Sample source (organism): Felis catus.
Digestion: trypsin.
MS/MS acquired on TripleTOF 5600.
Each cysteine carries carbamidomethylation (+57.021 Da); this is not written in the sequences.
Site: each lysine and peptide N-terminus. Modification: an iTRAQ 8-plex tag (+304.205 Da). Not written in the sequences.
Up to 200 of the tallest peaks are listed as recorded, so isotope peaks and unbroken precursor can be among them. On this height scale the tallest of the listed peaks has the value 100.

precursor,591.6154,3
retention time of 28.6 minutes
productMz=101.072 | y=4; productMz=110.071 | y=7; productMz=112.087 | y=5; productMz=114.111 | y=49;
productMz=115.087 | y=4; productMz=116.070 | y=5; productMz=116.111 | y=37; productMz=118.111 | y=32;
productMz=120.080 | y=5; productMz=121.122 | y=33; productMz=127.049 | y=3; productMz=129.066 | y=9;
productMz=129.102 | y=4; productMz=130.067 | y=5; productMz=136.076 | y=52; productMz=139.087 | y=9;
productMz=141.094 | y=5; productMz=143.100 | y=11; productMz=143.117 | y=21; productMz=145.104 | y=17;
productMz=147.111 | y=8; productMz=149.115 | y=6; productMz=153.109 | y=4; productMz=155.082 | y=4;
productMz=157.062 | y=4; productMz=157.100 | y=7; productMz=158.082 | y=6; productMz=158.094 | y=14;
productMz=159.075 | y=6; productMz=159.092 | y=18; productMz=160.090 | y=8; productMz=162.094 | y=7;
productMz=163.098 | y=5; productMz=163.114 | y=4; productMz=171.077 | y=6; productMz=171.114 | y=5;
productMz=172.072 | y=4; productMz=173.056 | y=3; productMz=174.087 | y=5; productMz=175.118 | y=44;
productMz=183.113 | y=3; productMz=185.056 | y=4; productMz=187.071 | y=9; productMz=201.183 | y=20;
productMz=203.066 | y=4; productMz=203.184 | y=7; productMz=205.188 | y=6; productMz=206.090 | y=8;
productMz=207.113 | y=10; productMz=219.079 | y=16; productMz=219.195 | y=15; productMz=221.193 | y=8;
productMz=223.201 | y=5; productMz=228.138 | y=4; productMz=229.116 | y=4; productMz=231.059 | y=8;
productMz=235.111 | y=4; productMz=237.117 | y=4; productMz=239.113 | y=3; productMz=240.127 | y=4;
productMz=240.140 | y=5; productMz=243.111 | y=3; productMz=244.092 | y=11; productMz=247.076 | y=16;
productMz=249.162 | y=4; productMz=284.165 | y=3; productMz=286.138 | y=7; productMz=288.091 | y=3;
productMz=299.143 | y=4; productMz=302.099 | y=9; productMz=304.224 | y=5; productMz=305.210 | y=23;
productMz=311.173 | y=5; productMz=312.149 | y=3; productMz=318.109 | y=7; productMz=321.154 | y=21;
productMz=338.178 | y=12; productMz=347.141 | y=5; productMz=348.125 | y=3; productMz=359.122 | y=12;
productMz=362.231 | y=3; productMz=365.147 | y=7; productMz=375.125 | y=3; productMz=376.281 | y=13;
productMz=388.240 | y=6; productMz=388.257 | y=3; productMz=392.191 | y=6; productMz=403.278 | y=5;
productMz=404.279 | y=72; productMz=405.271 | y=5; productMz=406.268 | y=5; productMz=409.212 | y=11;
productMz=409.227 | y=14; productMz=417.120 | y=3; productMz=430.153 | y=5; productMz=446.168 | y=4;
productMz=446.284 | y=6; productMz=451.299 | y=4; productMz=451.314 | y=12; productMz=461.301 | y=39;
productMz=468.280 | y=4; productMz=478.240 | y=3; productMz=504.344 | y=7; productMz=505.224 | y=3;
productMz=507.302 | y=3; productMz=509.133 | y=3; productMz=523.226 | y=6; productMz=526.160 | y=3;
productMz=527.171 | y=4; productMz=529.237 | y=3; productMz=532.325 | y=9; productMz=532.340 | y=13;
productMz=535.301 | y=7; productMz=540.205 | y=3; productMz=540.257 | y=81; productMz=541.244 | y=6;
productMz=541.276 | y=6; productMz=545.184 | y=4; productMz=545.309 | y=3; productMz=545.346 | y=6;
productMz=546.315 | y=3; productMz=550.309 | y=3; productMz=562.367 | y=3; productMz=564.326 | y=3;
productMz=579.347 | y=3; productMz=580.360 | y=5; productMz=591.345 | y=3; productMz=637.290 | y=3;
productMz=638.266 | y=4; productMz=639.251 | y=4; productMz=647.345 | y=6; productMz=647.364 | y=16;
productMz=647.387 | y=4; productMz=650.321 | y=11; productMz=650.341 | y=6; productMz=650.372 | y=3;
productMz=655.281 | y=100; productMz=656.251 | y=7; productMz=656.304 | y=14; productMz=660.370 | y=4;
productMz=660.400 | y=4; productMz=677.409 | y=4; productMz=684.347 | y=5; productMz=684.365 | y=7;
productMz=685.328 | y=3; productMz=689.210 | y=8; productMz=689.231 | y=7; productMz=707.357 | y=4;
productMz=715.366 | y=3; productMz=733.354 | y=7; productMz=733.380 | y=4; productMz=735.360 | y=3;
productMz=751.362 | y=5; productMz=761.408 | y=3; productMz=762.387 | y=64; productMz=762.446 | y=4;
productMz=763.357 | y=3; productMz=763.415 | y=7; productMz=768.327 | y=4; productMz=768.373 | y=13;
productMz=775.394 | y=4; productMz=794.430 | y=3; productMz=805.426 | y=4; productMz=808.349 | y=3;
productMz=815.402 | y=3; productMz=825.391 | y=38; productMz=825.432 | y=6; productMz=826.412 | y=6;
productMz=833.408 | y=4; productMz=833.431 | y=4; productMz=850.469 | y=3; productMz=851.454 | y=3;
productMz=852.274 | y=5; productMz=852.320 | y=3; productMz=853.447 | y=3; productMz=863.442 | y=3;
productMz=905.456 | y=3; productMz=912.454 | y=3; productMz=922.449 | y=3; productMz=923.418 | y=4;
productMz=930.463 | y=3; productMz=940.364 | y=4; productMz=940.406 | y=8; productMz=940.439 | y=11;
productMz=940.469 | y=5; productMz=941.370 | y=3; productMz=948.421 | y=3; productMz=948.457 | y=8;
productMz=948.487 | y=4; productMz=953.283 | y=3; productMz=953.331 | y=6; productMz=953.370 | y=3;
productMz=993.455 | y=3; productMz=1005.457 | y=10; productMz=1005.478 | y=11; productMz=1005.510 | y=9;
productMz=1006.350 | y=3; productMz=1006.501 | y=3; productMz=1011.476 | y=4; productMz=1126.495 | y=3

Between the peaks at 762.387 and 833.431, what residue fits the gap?
Spacing 71.044 -> alanine (A), residue mass 71.037.

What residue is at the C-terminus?
R (arginine).

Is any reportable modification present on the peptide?
No, nothing to report.

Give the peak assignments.
101.07 GA-CO internal, 112.09 imm R-NH3, 114.11 reporter ion, 116.11 reporter ion, 118.11 reporter ion, 121.12 reporter ion, 129.07 GA internal, 136.08 imm Y, 143.12 GI-CO internal, 158.09 y1-NH3, 159.08 AD-CO internal, 171.11 GI internal, 173.06 DG internal, 175.12 y1, 187.07 AD internal, 203.07 DD-CO internal, 219.08 DM-CO internal, 229.12 ID internal, 231.06 DD internal, 244.09 GAD internal, 247.08 DM internal, 286.14 DGI internal, 302.10 ADD internal, 305.21 whole tag, 318.11 DMA internal, 321.15 y2-NH3, 338.18 y2, 376.28 a1, 392.19 y3-NH3, 404.28 b1, 409.21 y3, 461.30 b2, 504.34 a3, 523.23 y4-NH3, 532.34 b3, 540.26 y4, 638.27 y5-NH3, 647.36 b4, 655.28 y5, 762.39 b5, 768.37 y6, 808.35 y7-NH3, 815.40 b6-H2O, 825.39 y7, 833.43 b6, 940.41 y8, 948.46 b7, 993.46 y9-H2O, 1005.48 b8, 1126.50 y10

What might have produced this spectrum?
VGADDADGIDMAYR
P(correct): 99%

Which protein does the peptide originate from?
Alanine--tRNA ligase (AARS1, A0ABI7WAV0), residues 283 to 296.